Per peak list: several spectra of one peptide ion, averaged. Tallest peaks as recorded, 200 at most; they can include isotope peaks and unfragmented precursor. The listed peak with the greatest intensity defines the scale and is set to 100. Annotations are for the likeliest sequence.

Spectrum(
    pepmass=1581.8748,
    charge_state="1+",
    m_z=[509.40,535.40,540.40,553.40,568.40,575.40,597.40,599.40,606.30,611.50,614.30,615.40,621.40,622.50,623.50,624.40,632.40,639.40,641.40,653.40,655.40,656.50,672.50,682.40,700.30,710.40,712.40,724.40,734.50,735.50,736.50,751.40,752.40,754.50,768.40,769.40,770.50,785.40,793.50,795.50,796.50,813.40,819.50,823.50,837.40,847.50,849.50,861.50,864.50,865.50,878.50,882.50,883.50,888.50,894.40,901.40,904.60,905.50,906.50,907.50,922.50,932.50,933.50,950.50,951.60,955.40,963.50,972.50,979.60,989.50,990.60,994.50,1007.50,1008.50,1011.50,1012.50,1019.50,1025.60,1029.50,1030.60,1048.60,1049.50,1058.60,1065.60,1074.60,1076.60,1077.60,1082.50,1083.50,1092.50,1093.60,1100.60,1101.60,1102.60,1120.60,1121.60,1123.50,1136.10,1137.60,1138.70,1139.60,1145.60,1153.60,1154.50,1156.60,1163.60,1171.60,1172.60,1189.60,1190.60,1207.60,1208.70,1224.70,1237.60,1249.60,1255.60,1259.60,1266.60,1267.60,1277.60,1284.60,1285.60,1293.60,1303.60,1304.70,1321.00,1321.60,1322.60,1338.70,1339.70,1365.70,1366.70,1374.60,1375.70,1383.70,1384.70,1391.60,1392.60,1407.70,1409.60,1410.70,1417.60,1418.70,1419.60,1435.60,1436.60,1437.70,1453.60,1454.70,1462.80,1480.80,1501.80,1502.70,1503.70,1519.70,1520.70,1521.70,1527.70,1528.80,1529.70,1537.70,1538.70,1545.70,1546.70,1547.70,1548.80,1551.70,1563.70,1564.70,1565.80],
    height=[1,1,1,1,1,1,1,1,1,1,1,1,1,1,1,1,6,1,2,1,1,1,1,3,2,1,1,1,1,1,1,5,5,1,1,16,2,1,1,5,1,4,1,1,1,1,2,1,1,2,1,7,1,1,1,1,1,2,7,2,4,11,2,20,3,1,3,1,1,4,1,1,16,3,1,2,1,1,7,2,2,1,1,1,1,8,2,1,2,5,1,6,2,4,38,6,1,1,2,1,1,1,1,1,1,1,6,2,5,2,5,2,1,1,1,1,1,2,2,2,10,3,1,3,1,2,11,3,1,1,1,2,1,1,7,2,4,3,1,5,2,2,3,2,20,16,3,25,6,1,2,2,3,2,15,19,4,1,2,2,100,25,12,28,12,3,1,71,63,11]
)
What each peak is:
y7+ 769.40
y9+ 1029.50
y11+ 1171.60
y12+ 1284.60
y13+ 1383.70
y14+ 1480.80
b9+ 950.50
b10+ 1007.50
b11+ 1120.60
b13+ 1321.60
b14+ 1435.60
b9-H2O+ 932.50
b10-H2O+ 989.50
b11-H2O+ 1102.60
b12-H2O+ 1189.60
parent-H2O+ 1563.70
y7+ M+1 770.50
b9-H2O+ M+1 933.50
b9+ M+1 951.60
b10-H2O+ M+1 990.60
b10+ M+1 1008.50
y9+ M+1 1030.60
b11+ M+1 1121.60
y11+ M+1 1172.60
b12-H2O+ M+1 1190.60
y12+ M+1 1285.60
b13+ M+1 1322.60
y13+ M+1 1384.70
b14+ M+1 1436.60
Candidates, best first:
#1 TPVLAAFLHGISNNK - firm, 99%
Matched intensity: 35%
Backbone bonds with an ion: 11 of 14
Protein's organism: Gallus gallus
Order not fixed by the main ion series: F7-L8, S12-N13

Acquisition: The sample was prepared from Gallus gallus. Ions fragmented via CID. Fragment m/z values are accurate only to about 0.5.